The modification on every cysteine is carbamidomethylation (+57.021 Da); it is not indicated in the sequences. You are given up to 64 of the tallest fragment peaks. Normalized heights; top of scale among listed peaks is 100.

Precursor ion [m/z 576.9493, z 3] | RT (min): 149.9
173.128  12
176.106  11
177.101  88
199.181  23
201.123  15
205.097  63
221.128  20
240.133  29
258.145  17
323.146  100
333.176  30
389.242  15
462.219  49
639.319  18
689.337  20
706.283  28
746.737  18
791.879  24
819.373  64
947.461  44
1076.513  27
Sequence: FGFTSLEKLEDEGEK (prob. 99%)
Modifications: none; Molecular formula: C77H117N17O28; Precursor mass error: +0.4 ppm; Intensity explained: 67%; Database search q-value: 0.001; Precursor neutral mass: 1727.826 Da; Stretches of unproven order: F1-G2, T4-L6, E10-D11, G13-E14
Interpreted peaks:
173.128  12 int(SL-CO)
176.106  11 ?
177.101  88 a2
199.181  23 ?
201.123  15 int(SL)
205.097  63 b2
221.128  20 ?
240.133  29 ?
258.145  17 y2-H2O
323.146  100 ?
333.176  30 y3
389.242  15 ?
462.219  49 y4
639.319  18 ?
689.337  20 y12²⁺
706.283  28 y6
746.737  18 ?
791.879  24 b14²⁺
819.373  64 y7
947.461  44 y8
1076.513  27 y9

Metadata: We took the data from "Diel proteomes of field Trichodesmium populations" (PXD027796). Field populations of the nitrogen-fixing cyanobacterium Trichodesmium were sampled over a diel cycle in the subtropical Atlantic to follow day-night oscillations of the proteome. Colonies were collected in biological triplicate at several time points, and the study asks how photosynthesis and nitrogen fixation can occur together during the day. Sample details: organism: Trichodesmium; material: colonies of mixed morphology; setting: open ocean surface, subtropical Atlantic; extract: SDS protein extract, tryptic digest. The sample was digested using trypsin. Instrument = Q Exactive HF.